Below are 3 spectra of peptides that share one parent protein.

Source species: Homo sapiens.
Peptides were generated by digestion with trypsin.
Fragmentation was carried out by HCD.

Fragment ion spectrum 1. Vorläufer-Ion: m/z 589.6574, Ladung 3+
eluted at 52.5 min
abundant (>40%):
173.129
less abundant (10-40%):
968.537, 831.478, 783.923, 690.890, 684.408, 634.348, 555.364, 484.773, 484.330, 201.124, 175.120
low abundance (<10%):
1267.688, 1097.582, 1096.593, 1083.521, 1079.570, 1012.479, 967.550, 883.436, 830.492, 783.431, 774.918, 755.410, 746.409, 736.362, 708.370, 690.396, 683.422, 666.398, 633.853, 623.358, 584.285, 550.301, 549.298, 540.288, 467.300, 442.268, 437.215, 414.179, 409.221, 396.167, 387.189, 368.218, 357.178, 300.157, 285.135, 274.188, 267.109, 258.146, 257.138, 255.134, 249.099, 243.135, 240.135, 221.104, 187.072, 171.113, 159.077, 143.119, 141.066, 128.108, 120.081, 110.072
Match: SLGELGLEHFQ[+0.9840]APLVR 99%
Annotated peaks: imm H (110.072); imm F (120.081); int(LG-CO) (143.119); int(GE-CO) (159.077); int(LG) (171.113); a2 (173.129); y1 (175.120); int(GE) (187.072); b2 (201.124); b3-H2O (240.135); int(EL) (243.135); int(EH-H2O) (249.099); b3 (258.146); int(EH) (267.109); y2 (274.188); int(HF) (285.135); int(LGE) (300.157); int(GELG) (357.178); b4 (387.189); int(EHF-H2O) (396.167); int(EHF) (414.179); int(GLEH) (437.215); y4-NH3 (467.300); y4 (484.330); y8^2 (484.773); y9-H2O^2 (540.288); y9^2 (549.298); y5 (555.364); y11^2 (634.348); y6 (684.408); y12^2 (690.890); y13-H2O^2 (746.409); y13^2 (755.410); y14-H2O^2 (774.918); y14^2 (783.923); y7 (831.478); y8 (968.537); y9-H2O (1079.570); y9 (1097.582); y11 (1267.688)

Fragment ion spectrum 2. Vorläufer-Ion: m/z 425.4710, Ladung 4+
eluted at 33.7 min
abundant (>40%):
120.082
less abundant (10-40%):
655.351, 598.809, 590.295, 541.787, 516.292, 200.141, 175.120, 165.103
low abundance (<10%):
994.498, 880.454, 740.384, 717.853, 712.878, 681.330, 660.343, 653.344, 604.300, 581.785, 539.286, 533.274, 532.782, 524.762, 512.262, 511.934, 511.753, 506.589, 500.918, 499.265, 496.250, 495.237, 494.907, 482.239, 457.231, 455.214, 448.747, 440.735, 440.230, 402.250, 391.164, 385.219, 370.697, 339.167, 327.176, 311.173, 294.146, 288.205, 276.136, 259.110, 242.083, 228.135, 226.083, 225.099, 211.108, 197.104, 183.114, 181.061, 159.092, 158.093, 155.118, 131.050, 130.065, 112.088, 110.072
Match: FQNLNWRSHNNLR 99%
Annotated peaks: imm H (110.072); imm R-NH3 (112.088); imm F (120.082); y1-NH3 (158.093); imm W (159.092); y1 (175.120); int(SH-CO) (197.104); int(NL-CO) (200.141); int(SH) (225.099); int(NL) (228.135); b2-NH3 (259.110); b2 (276.136); y2 (288.205); y5^2 (327.176); y6^2 (370.697); y3-NH3 (385.219); y3 (402.250); y7-NH3^2 (440.230); y7-NH3^2 iso1 (440.735); y7^2 (448.747); int(NWR) (457.231); y4-NH3 (499.265); y4 (516.292); y8-H2O^2 (532.782); y8-NH3^2 (533.274); y8^2 (541.787); y9-NH3^2 (590.295); y9^2 (598.809); y10^2 (655.351); y6 (740.384)

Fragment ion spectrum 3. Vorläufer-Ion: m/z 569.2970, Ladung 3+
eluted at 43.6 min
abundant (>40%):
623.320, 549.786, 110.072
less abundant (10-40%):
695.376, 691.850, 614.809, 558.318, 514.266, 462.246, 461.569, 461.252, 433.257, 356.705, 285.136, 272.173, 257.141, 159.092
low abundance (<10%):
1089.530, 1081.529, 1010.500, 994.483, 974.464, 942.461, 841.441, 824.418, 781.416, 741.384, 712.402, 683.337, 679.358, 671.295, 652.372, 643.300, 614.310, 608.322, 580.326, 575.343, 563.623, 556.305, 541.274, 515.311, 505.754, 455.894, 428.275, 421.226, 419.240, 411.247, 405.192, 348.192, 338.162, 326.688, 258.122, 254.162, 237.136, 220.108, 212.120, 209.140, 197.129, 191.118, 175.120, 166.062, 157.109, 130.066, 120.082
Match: [-17.0265]-QLVHFAWEHFRPR 99%
Annotated peaks: imm H (110.072); imm F (120.082); y1-H2O (157.109); imm W (159.092); y1 (175.120); a2 (197.129); int(VH-CO) (209.140); int(VH) (237.136); y2-H2O (254.162); int(HF-CO) (257.141); y2 (272.173); int(HF) (285.136); y5-NH3^2 (348.192); y5^2 (356.705); int(FAW) (405.192); y3-NH3 (411.247); y6^2 (421.226); y3 (428.275); a4 (433.257); b4 (461.252); y10^3 (461.569); y7-NH3^2 (505.754); y7^2 (514.266); y8-NH3^2 (541.274); y8^2 (549.786); y4-NH3 (558.318); p-NH3^3 (563.623); y4 (575.343); a5 (580.326); b5 (608.322); y9-H2O^2 (614.310); y9-NH3^2 (614.809); y9^2 (623.320); b6 (679.358); y10-NH3^2 (683.337); y10^2 (691.850); y5-NH3 (695.376); y5 (712.402); y11^2 (741.384); y6-NH3 (824.418); y6 (841.441); b8 (994.483); y7-NH3 (1010.500); y8-NH3 (1081.529)

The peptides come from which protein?
Opioid growth factor receptor (OGFR, Q9NZT2).

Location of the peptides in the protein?
FQNLNWRSHNNLR (200-212), SLGELGLEHFQAPLVR (219-234), QLVHFAWEHFRPR (269-281).

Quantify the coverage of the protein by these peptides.
6% of the sequence (42 out of 677 residues).